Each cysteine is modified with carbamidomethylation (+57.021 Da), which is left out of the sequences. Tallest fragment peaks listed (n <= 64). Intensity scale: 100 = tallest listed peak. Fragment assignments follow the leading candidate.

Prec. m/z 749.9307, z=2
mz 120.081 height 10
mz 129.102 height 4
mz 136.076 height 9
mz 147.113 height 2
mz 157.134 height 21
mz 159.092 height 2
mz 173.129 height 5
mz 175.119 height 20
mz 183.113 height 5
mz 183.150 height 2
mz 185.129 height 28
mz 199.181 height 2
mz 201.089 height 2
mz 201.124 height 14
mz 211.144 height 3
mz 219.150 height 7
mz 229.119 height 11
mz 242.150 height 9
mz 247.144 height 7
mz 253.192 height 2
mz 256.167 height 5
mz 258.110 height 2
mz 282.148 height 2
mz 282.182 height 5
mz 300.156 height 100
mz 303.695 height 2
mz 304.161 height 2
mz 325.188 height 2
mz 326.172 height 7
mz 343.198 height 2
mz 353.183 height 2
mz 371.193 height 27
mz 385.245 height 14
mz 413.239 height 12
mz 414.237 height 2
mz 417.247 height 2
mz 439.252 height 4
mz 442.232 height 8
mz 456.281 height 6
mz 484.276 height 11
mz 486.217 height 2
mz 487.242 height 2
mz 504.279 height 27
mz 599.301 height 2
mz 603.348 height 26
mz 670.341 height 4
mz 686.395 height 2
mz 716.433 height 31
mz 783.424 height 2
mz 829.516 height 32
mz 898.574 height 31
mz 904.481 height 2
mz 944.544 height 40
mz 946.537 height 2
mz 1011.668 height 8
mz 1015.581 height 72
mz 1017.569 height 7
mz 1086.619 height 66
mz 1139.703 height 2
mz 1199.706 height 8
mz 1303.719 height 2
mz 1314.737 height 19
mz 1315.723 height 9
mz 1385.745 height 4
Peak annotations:
175.119	y1
304.161	y2
417.247	y3
504.279	y4
603.348	y5
716.433	y6
829.516	y7
944.544	y8
1015.581	y9
1086.619	y10
1199.706	y11
1314.737	y12
185.129	b2
300.156	b3
413.239	b4
484.276	b5
670.341	b7
783.424	b8
282.148	b3-H2O
157.134	a2
385.245	a4
456.281	a5
173.129	internal SL-CO
183.113	internal SL-H2O
201.124	internal SL
229.119	internal DL
256.167	internal LAA
258.110	internal AAD
371.193	internal ADLA
Match: LADLAADLLVSLER (prob. 99%)
Elemental formula: C66H115N17O22; Calculated monoisotopic mass: 1497.8403 Da; Precursor mass error: +4.4 ppm; Backbone bonds with an ion: 12 of 13; Residues the ladder does not order: L1-A2

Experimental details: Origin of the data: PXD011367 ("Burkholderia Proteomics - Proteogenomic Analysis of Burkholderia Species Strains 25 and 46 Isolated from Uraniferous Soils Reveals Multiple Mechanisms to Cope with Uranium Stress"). Sample: Burkholderia sp. H5.7(2011). Experimental condition: strain: SRS-46; genome: SAMN08567954; material: cells; treatment: untreated (no uranium); dose: 0 µM uranium; time: 1 day; medium: 4 M medium with 0.04% yeast extract. Peptides were produced with trypsin as the protease. Instrument of acquisition: Q Exactive.